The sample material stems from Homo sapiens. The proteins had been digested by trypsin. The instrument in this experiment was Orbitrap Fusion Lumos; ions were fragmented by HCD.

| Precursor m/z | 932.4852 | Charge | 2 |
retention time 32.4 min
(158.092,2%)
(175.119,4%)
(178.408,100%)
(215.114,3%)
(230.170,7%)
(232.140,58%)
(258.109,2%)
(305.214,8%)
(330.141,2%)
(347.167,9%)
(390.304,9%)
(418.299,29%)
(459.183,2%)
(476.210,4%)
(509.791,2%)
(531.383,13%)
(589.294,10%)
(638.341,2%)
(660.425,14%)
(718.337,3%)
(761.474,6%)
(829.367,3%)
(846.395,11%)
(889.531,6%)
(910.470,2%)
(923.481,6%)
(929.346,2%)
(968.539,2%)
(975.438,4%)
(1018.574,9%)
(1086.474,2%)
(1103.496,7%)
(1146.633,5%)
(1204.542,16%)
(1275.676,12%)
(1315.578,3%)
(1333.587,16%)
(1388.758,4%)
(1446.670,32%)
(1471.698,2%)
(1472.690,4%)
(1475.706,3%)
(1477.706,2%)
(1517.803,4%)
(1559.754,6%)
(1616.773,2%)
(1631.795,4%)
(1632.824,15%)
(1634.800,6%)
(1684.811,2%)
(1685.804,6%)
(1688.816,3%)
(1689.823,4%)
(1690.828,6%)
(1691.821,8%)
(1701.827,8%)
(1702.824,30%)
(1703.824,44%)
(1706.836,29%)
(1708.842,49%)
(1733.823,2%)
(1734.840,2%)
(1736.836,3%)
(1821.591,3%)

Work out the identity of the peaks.
y1 (175.119), y2 (232.140), y3 (347.167), y4 (476.210), y5 (589.294), y6 (718.337), y7 (846.395), y8 (975.438), y9 (1103.496), y10 (1204.542), y11 (1333.587), y12 (1446.670), b1 (418.299), b2 (531.383), b3 (660.425), b4 (761.474), b5 (889.531), b6 (1018.574), b7 (1146.633), b8 (1275.676), b9 (1388.758), b10 (1517.803), b11 (1632.824), y1-17 (158.092), y2-17 (215.114), y3-17 (330.141), y4-17 (459.183), y7-17 (829.367), y9-17 (1086.474), y11-18 (1315.578), a1 (390.304), p-18(2+) (923.481), int QE (258.109), cleaved tag (305.214)

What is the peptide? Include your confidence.
1. [TMTpro]-LLETQEQEIEDGR (high, 99%)

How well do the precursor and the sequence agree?
Theoretical m/z = 932.4846, thus error = +0.7 ppm.

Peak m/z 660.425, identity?
You are looking at b3 at m/z 660.425, which corresponds to the first 3 residues (LLE), charge 1+.

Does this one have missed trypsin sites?
No.

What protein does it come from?
Kinesin-like protein KIF15 (KIF15, Q9NS87), residues 1155 to 1167.